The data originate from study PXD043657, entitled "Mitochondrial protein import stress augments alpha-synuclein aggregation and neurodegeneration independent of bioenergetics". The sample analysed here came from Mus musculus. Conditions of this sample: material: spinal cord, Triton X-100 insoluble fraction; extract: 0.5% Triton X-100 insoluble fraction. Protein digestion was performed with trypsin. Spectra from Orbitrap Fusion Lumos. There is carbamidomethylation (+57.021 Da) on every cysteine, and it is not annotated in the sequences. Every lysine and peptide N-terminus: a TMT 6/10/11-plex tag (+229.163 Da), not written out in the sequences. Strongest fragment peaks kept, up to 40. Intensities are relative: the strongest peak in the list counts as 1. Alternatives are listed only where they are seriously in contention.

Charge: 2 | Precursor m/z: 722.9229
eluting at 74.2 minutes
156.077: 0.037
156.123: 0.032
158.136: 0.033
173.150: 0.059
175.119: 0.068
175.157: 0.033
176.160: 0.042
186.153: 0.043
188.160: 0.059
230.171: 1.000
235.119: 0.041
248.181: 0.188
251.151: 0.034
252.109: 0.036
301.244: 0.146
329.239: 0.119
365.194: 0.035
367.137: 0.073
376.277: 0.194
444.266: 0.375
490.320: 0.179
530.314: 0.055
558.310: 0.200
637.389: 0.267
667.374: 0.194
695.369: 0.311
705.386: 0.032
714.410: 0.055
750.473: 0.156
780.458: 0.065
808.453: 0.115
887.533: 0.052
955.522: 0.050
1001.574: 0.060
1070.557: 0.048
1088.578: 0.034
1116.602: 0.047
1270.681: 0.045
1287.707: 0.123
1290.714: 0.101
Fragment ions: y1 +K = 376.277 | y2 +N = 490.320 | y3 +F = 637.389 | y4 +L = 750.473 | y5 +H = 887.533 | y6 +N = 1001.574 | y7 +D = 1116.602 | b1 +V = 329.239 | b2 +D = 444.266 | b3 +N = 558.310 | b4 +H = 695.369 | b5 +L = 808.453 | b6 +F = 955.522 | a1 = 301.244 | a3 = 530.314 | a4 = 667.374 | a5 = 780.458 | prec-NH3++ = 714.410 | int(HL) = 251.151 | int(NH) = 252.109 | int(NHL) = 365.194 | int(DNH) = 367.137 | whole tag = 230.171
Assignment: VDNHLFNK (99%)
Molecular formula: C60[13C]8H107N15[15N]2O17
Theoretical neutral mass: 1443.8240 Da
Mass error: +5.0 ppm
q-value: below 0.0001
Measured neutral mass: 1443.831 Da
Order not shown by the fragments: none